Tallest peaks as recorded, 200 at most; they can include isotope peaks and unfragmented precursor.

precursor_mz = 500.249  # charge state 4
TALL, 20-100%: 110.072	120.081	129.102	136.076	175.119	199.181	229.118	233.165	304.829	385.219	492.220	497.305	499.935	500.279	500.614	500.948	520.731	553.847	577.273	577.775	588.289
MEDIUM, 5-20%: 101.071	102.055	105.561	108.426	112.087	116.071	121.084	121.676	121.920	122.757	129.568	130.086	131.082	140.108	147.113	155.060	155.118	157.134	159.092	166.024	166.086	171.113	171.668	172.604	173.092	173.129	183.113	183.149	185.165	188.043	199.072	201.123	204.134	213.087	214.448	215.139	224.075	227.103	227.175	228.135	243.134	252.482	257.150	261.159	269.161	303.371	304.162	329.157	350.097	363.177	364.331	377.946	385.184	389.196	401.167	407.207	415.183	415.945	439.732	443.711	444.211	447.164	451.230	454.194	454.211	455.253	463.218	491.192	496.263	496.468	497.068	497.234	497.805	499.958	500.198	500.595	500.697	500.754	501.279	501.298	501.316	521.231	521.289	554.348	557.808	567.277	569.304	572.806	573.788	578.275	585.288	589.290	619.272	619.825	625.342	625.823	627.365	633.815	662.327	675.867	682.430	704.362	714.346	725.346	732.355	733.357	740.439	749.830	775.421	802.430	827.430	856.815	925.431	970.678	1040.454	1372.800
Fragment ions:
| m/z | ion |
|---|---|
| 175.12 | y(1) |
| 304.16 | y(2) |
| 451.23 | y(3) |
| 588.29 | y(4) |
| 725.35 | y(5) |
| 363.18 | y(5)++ |
| 925.43 | y(7) |
| 463.22 | y(7)++ |
| 1040.45 | y(8) |
| 520.73 | y(8)++ |
| 577.27 | y(9)++ |
| 385.18 | y(9)+++ |
| 633.82 | y(10)++ |
| 585.29 | b(6) |
| 732.36 | b(7) |
| 454.21 | y(7)-H2O++ |
| 567.28 | b(6)-H2O |
| 714.35 | b(7)-H2O |
| 827.43 | b(8)-H2O |
| 183.15 | a(2) |
| 704.36 | a(7) |
| 619.27 | internal-PESGTF |
| 102.06 | Imm-E |
| 110.07 | Imm-H |
| 112.09 | Imm-R-NH3 |
| 120.08 | Imm-F |
| 121.08 | Imm-F 13C |
| 521.23 | y(8)++ 13C |
| 577.78 | y(9)++ 13C |
| 578.28 | y(9)++ 13C2 |
| 589.29 | y(4) 13C |
| 733.36 | b(7) 13C |
Top candidate: LPESGTFIIDEAHHFER [99%]
Monoisotopic mass: 1996.9643 Da; Matched intensity: 34%; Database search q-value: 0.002; From protein: 3'-5' exonuclease DinG (dinG, P54394); Precursor neutral mass: 1996.967 Da; Order not fixed by the main ion series: L1-T6, E11-A12

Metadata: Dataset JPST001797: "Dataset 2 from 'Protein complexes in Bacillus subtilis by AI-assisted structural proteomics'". The sample derives from Bacillus subtilis subsp. subtilis str. 168. Experimental condition: strain: 168; material: cell debris (insoluble fraction); treatment: in-cell crosslinking with DSSO; fraction: SCX 17-21. Proteins were cut into peptides with trypsin. Data acquired on Q Exactive HF.